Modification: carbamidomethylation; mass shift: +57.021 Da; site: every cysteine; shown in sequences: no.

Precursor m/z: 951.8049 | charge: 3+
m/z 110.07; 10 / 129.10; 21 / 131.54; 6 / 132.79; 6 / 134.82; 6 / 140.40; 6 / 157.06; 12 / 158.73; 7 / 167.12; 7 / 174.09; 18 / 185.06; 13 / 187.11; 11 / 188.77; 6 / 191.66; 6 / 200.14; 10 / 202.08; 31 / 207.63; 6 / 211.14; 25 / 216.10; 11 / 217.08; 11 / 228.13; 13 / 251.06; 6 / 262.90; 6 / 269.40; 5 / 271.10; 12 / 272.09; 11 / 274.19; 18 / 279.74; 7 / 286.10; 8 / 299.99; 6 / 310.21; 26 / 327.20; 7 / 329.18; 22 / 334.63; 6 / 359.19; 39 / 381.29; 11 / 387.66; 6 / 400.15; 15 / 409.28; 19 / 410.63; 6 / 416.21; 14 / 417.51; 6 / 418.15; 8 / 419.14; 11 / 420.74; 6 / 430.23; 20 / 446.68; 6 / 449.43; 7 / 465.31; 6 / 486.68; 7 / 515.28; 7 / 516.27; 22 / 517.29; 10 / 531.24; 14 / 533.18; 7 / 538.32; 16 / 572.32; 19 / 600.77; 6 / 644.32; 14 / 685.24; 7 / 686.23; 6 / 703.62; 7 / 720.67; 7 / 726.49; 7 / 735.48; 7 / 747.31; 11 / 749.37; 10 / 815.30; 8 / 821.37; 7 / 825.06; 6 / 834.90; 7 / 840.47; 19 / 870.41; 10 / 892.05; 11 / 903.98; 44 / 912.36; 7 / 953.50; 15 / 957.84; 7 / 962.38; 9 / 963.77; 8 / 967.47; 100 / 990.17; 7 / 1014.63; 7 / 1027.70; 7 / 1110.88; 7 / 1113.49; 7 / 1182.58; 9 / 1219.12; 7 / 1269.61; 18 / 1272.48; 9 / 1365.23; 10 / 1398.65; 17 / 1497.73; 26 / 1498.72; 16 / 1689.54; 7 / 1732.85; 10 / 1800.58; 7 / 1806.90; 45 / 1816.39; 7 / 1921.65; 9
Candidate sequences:
1. NSSEDSTNLVPLVVESSKPPEVDAPDK: high, 99%
Modifications: none
Formula: C121H197N31O48
Cleavages seen: 14 of 26
Species: Homo sapiens
Precursor neutral mass: 2852.393 Da
Annotated peaks:
- 359.19: y3
- 430.23: y4
- 644.32: y6
- 870.41: y8
- 967.47: y9
- 1182.58: y11
- 1269.61: y12
- 1398.65: y13
- 1497.73: y14
- 749.37: y14^2
- 903.98: y17^2
- 953.50: y18^2
- 202.08: b2
- 418.15: b4
- 533.18: b5
- 129.10: y1-H2O
- 185.06: b2-NH3
- 271.10: b3-H2O
- 272.09: b3-NH3
- 400.15: b4-H2O
- 174.09: a2
- 310.21: internal LVP
- 327.20: internal NLV
- 329.18: internal TNL
- 409.28: internal VPLV
- 416.21: internal STNL
- 419.14: internal SSED
- 538.32: internal PLVVE

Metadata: The biological material was derived from Homo sapiens. Sample details: clinical group: histologically normal; time: adult; material: retina; extract: basic reversed-phase peptide fractionation; method: basic reversed-phase fractionation, LTQ Orbitrap Elite; fraction: 04. Fragmentation used: HCD.